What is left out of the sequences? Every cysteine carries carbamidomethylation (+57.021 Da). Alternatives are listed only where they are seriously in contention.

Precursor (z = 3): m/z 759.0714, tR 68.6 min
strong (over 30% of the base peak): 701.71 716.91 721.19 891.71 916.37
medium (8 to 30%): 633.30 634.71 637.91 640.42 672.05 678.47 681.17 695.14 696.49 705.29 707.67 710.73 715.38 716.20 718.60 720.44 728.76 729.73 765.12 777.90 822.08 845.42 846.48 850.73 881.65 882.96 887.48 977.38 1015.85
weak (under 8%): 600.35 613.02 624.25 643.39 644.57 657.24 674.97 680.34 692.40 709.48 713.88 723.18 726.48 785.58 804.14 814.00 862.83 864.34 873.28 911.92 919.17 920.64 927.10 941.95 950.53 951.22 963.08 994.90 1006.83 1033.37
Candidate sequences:
- DIERGVSYLKLRPDRVACQ (90%)
PTMs: only the fixed ones; Elemental formula: C97H163N31O30S; Calculated monoisotopic mass: 2274.1903 Da; Precursor mass error: +0.9 ppm; Share of listed intensity explained: 25%; Protein match: Aconitate hydratase, mitochondrial (SPAC24C9.06c, O13966); Protein positions: 88-106; Taxon: Schizosaccharomyces pombe; Neutral mass: 2274.192 Da
Fragment assignments:
- 633.30: y5
- 637.91: b11++
- 678.47: y11++
- 721.19: y18+++
- 822.08: b14++
- 845.42: y7
- 846.48: y7 isotope
- 881.65: y15++

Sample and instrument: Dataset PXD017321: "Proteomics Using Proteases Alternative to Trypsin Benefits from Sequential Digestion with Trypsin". Biological source: Schizosaccharomyces pombe OY26. Experimental condition: strain: oy26; material: whole cell lysate; extract: in-gel digest with AspN. Protease for the digest: Asp-N. Instrument and fragmentation method: LTQ Orbitrap Elite, CID. Fragment masses are of low resolution, good to about 0.5 m/z.